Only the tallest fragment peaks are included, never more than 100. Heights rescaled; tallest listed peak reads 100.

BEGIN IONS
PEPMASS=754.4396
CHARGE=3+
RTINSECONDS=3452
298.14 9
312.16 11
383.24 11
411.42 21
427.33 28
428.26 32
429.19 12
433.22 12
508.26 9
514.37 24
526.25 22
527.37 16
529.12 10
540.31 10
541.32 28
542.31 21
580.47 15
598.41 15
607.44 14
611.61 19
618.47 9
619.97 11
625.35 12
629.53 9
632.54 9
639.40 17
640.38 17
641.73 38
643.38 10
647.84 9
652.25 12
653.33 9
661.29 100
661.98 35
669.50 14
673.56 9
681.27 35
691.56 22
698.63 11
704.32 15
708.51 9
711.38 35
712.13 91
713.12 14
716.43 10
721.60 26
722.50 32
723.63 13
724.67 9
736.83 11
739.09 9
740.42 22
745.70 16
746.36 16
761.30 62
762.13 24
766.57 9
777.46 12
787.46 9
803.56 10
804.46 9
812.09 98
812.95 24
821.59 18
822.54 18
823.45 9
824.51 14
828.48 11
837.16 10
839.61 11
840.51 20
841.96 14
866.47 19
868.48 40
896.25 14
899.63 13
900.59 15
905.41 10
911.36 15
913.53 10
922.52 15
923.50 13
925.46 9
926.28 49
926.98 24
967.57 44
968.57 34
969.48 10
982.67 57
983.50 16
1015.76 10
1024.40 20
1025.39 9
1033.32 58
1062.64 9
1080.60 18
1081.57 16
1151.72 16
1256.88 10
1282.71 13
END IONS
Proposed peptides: unidentified

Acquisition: The analysed material came from Cutibacterium granulosum DSM 20700. The peptides result from digestion with trypsin. Acquired on Orbitrap Fusion Lumos with CID. Fragments were measured at unit resolution, so match them within 0.5 m/z.